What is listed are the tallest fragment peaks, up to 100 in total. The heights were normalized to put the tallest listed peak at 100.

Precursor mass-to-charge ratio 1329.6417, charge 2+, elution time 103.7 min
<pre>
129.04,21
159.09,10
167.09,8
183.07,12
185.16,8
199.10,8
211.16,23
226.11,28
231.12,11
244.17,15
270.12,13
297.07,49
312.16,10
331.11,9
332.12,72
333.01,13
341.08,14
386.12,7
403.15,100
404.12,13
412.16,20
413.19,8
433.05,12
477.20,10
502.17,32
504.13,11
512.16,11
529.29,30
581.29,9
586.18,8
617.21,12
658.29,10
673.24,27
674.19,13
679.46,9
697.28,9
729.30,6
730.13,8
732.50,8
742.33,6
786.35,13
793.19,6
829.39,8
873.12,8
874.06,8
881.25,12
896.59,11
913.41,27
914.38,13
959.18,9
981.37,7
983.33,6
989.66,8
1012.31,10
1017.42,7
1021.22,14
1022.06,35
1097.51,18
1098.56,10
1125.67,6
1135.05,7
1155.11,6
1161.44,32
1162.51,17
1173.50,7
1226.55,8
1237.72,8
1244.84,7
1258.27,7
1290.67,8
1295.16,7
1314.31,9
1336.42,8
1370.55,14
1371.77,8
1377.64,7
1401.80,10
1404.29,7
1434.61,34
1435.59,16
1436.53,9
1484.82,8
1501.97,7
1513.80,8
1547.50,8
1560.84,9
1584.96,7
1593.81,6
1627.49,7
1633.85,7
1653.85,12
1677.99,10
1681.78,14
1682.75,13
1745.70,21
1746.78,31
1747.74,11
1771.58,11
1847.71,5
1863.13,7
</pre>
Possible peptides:
#1 [+42.0106]-AAFAVDPQAPTLGSEPMM[+15.9949]LGSPTSPK: uncertain
#2 [+42.0106]-AAFAVDPQAPTLGSEPM[+15.9949]MLGSPTSPK: uncertain
From protein: Nucleoporin NUP35 (Nup35, Q8R4R6)
Protein positions: 2-27
Observed mass: 2657.269 Da
Identified fragments (top candidate): y2 244.17, y3 331.11, y5 529.29, y7 673.24, y8 786.35, y11 1161.44, y12 1290.67, y13 1377.64, y14 1434.61, y17 1745.70, y24 2+ 1237.72, b2 185.16, b3 332.12, b4 403.15, b5 502.17, b6 617.21, b9 913.41, y1-H2O 129.04, y2-H2O 226.11, y5-NH3 512.16, y23-H2O 2+ 1155.11, b2-H2O 167.09, b4-NH3 386.12, b7-NH3 697.28, b4 isotope 404.12, y7 isotope 674.19, b9 isotope 914.38, y11 isotope 1162.51, y14 isotope 1435.59

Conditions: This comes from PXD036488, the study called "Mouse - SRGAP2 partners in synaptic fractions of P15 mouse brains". Species of origin: Mus musculus. Experimental condition: strain: Swiss; material: brain synaptic membrane fraction; time: postnatal day 15; extract: co-immunoprecipitation, on-bead tryptic digest. The proteins were cleaved with trypsin. MS2 spectra: HCD, acquired on Orbitrap Fusion. The fragment scans are low resolution (about ±0.5 m/z).